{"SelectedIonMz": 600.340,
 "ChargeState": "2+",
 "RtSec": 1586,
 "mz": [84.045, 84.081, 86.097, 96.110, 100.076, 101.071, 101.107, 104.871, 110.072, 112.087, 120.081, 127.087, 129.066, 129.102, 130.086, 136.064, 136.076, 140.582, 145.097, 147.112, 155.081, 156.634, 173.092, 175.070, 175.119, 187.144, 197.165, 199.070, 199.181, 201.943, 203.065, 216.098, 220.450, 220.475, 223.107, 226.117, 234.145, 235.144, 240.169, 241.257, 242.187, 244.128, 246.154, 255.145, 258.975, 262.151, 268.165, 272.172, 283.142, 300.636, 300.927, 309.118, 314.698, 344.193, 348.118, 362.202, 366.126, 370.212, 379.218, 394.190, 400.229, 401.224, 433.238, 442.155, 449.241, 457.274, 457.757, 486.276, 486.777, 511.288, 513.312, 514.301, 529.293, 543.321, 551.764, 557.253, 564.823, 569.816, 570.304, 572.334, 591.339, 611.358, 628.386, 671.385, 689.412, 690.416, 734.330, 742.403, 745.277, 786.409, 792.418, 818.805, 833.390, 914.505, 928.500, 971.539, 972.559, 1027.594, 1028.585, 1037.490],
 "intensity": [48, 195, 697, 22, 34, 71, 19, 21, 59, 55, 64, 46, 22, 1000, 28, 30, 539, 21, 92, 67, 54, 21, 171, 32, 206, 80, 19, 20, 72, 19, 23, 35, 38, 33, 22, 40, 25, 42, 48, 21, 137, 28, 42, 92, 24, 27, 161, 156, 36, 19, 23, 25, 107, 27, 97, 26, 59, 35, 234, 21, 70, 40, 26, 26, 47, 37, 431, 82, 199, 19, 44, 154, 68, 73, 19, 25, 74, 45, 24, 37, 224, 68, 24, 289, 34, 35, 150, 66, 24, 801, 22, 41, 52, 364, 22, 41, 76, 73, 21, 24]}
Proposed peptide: ATIKDASLQPR
Match confidence: firm
Modified residues: none
Molecular formula: C51H90N16O17
Cleavages seen: 9 of 10
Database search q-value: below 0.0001
Protein: E3 ubiquitin-protein ligase RNF114 (RNF114, Q9Y508)
Organism: Homo sapiens
Order taken from the database: A6-S7
Assigned peaks: y1 (175.119), y2 (272.172), y3 (400.229), y4 (513.312), y6 (671.385), y7 (786.409), y8 (914.505), y8++ (457.757), y9 (1027.594), y9++ (514.301), y10++ (564.823), b2 (173.092), b5 (529.293), b9 (928.500), y2-NH3 (255.145), y8-NH3++ (449.241), b2-H2O (155.081), b3-H2O (268.165), b5-H2O (511.288), a2 (145.097), prec-H2O++ (591.339), internal QP (226.117), internal IK (242.187), internal KD (244.128), immonium Q-NH3 (84.045), immonium K-NH3 (84.081), immonium L/I (86.097), immonium Q (101.071), immonium K (101.107), immonium R-NH3 (112.087)

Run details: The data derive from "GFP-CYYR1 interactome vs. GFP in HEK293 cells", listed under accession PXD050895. Organism(s): Homo sapiens. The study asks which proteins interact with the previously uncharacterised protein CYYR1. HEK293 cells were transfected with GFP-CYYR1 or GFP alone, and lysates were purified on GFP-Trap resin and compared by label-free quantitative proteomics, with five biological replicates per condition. Sample details: strain: HEK293; material: cell lysate; extract: GFP-Trap affinity pull-down. Proteins were digested with trypsin. Instrument: Q Exactive HF-X, HCD.